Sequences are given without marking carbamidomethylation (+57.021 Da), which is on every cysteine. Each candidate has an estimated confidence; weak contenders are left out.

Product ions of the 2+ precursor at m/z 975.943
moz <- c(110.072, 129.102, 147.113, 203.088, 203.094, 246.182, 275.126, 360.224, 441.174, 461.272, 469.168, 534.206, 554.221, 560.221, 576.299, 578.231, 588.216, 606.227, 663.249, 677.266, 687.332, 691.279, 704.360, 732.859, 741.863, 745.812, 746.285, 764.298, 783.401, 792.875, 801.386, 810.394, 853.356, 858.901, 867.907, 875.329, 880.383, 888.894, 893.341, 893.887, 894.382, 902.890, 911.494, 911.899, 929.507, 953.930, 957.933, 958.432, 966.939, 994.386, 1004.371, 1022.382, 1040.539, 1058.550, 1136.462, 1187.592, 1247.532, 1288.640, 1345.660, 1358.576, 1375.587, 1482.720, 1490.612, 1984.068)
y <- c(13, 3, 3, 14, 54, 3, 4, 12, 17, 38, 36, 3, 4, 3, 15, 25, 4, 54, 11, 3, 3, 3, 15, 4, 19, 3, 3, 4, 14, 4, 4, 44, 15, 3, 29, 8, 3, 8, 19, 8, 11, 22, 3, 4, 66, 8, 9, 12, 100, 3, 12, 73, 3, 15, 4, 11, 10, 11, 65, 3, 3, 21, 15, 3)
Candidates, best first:
1. TDDHHGTEEPKQDTNVK: 0.99
Molecular formula: C79H123N25O33; Calculated monoisotopic mass: 1949.8715 Da; Explained intensity: 85%; Bond coverage: 15 of 16; From protein: Zinc finger protein 281 (ZNF281, Q9Y2X9); Residues: 203-219; Neutral mass: 1949.871 Da
Explained peaks: 110.072 imm H | 129.102 y1-H2O | 147.113 y1 | 246.182 y2 | 275.126 internal HH | 360.224 y3 | 441.174 a4 | 461.272 y4 | 469.168 b4 | 560.221 b10^2 | 576.299 y5 | 578.231 a5 | 588.216 b5-H2O | 606.227 b5 | 663.249 b6 | 687.332 y6-NH3 | 704.360 y6 | 732.859 y13-H2O^2 | 741.863 y13^2 | 745.812 b13^2 | 746.285 b7-H2O | 764.298 b7 | 801.386 y14-H2O^2 | 810.394 y14^2 | 853.356 b15^2 | 858.901 y15-H2O^2 | 867.907 y15^2 | 875.329 b8-H2O | 893.341 b8 | 893.887 b16-H2O^2 | 894.382 b16-NH3^2 | 902.890 b16^2 | 911.494 y8-H2O | 929.507 y8 | 966.939 parent-H2O^2 | 994.386 a9 | 1004.371 b9-H2O | 1022.382 b9 | 1040.539 y9-H2O | 1058.550 y9 | 1187.592 y10 | 1247.532 b11 | 1288.640 y11 | 1345.660 y12 | 1375.587 b12 | 1482.720 y13 | 1490.612 b13

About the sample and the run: Sample: Homo sapiens. Protein cleavage by trypsin. Frag. method: HCD.